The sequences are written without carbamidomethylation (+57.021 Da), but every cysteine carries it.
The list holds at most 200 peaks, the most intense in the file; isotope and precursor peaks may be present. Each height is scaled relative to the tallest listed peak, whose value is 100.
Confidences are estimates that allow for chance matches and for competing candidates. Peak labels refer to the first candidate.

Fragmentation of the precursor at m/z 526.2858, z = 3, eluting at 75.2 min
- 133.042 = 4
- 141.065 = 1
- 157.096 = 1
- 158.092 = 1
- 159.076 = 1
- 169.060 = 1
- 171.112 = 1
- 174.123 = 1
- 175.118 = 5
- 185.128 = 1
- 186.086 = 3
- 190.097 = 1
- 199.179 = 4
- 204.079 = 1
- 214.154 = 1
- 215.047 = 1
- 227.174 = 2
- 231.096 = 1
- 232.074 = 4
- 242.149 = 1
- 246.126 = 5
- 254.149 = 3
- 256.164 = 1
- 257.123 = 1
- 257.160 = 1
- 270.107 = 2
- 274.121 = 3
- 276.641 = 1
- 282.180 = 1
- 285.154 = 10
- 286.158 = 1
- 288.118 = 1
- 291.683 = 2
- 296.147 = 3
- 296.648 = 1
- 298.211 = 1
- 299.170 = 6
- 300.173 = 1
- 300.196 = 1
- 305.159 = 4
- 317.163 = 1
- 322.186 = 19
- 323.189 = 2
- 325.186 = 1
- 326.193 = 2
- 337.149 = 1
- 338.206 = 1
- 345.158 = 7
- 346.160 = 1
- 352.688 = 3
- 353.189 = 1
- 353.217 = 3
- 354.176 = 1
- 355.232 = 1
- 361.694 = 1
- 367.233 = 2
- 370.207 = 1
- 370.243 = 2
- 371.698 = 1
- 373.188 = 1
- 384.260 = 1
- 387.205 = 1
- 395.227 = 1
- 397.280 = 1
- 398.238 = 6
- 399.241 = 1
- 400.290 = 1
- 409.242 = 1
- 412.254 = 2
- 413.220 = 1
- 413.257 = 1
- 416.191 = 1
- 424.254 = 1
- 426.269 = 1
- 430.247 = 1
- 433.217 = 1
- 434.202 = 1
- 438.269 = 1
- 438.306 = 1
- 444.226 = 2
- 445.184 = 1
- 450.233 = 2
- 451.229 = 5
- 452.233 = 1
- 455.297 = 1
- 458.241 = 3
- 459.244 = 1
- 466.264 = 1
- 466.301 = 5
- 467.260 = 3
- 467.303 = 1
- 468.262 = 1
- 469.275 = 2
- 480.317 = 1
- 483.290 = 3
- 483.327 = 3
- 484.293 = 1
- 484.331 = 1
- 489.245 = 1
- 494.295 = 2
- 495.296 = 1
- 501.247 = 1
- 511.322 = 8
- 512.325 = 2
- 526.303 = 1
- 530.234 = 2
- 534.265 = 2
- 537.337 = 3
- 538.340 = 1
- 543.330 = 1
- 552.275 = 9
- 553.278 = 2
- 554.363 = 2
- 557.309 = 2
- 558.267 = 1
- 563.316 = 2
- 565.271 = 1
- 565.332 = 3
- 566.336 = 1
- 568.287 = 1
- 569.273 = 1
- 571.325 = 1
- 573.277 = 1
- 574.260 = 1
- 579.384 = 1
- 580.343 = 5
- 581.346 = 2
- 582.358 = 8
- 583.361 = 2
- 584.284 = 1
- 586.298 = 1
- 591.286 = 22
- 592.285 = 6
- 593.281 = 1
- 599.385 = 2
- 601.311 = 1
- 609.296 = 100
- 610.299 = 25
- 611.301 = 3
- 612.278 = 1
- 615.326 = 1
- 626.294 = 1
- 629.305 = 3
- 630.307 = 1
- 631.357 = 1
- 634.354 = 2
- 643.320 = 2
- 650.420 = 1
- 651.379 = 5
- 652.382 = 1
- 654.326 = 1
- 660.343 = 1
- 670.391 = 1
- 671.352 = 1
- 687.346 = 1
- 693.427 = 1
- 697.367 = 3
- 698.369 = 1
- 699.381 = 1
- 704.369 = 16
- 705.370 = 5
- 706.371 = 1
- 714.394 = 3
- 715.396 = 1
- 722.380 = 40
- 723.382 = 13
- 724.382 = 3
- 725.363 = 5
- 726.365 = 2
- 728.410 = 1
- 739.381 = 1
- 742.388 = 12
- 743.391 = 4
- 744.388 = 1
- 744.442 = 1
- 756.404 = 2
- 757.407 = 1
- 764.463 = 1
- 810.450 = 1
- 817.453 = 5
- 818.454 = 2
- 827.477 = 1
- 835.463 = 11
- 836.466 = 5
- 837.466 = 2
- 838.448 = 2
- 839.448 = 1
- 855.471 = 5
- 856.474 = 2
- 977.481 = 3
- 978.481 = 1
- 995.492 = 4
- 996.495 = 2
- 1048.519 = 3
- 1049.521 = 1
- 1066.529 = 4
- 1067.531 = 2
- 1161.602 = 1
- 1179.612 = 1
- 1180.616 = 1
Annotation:
* 175.118 = y1
* 322.186 = y2
* 451.229 = y3
* 552.275 = y4
* 276.641 = y4^2
* 609.296 = y5
* 722.380 = y6
* 361.694 = y6^2
* 835.463 = y7
* 995.492 = y8
* 1066.529 = y9
* 1179.612 = y10
* 157.096 = b2
* 285.154 = b3
* 398.238 = b4
* 511.322 = b5
* 582.358 = b6
* 742.388 = b7
* 855.471 = b8
* 158.092 = y1-NH3
* 305.159 = y2-NH3
* 433.217 = y3-H2O
* 434.202 = y3-NH3
* 534.265 = y4-H2O
* 591.286 = y5-H2O
* 296.147 = y5-H2O^2
* 704.369 = y6-H2O
* 352.688 = y6-H2O^2
* 817.453 = y7-H2O
* 977.481 = y8-H2O
* 489.245 = y8-H2O^2
* 1048.519 = y9-H2O
* 1161.602 = y10-H2O
* 494.295 = b5-NH3
* 565.332 = b6-NH3
* 725.363 = b7-NH3
* 838.448 = b8-NH3
* 257.160 = a3
* 370.243 = a4
* 483.327 = a5
* 554.363 = a6
* 714.394 = a7
* 827.477 = a8
* 141.065 = GT-H2O internal
* 159.076 = GT internal
* 171.112 = IG internal
* 185.128 = LA internal
* 186.086 = GQ internal
* 199.179 = LL-CO internal
* 204.079 = AC-CO internal
* 214.154 = QL-CO internal
* 227.174 = LL internal
* 231.096 = TQ[+0.9840] internal
* 232.074 = AC internal
* 242.149 = QL internal
* 246.126 = CL-CO internal
* 270.107 = GTQ[+0.9840]-H2O internal
* 274.121 = CL internal
* 288.118 = GTQ[+0.9840] internal
* 298.211 = LLA internal
* 299.170 = GQL internal
* 345.158 = LAC internal
* 355.232 = QLL internal
* 387.205 = CLI internal
* 412.254 = GQLL internal
* 426.269 = QLLA internal
* 444.226 = CLIG internal
* 458.241 = LLAC internal
* 133.042 = imm C(cam)
* 286.158 = b3 M+1
* 296.648 = y5-H2O^2 M+1
* 300.173 = GQL internal M+1
* 323.189 = y2 M+1
* 346.160 = LAC internal M+1
* 353.189 = y6-H2O^2 M+1
* 399.241 = b4 M+1
* 413.257 = GQLL internal M+1
* 452.233 = y3 M+1
* 459.244 = LLAC internal M+1
* 484.331 = a5 M+1
* 495.296 = b5-NH3 M+1
* 512.325 = b5 M+1
* 553.278 = y4 M+1
* 566.336 = b6-NH3 M+1
* 583.361 = b6 M+1
* 592.285 = y5-H2O M+1
* 610.299 = y5 M+1
* 611.301 = y5 M+2
* 705.370 = y6-H2O M+1
* 706.371 = y6-H2O M+2
* 715.396 = a7 M+1
* 723.382 = y6 M+1
* 724.382 = y6 M+2
* 726.365 = b7-NH3 M+1
* 743.391 = b7 M+1
* 744.388 = b7 M+2
* 818.454 = y7-H2O M+1
* 836.466 = y7 M+1
* 837.466 = y7 M+2
* 839.448 = b8-NH3 M+1
* 856.474 = b8 M+1
* 978.481 = y8-H2O M+1
* 996.495 = y8 M+1
* 1049.521 = y9-H2O M+1
* 1067.531 = y9 M+1
* 1180.616 = y10 M+1
Candidates, best first: {"VGQLLACLIGTQ[+0.9840]FR": "99%"}
Formula: C70H117N19O20S
Matched intensity: 81%
Cleavages seen: 12 of 13
Source protein: Myeloperoxidase (Mpo, P11247)
Location: 631-644
Measured neutral mass: 1575.836 Da
Order taken from the database: V1-G2

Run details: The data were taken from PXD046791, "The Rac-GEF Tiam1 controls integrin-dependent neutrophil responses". The specimen is from Mus musculus. Experimental condition: material: neutrophils; treatment: fMLP; bait GST-Rac1-G15A; extract: GST-Rac1-G15A pull-down, high-pH reversed-phase fractions. The protease here was trypsin. Recorded with HCD fragmentation (instrument: Orbitrap Fusion Lumos).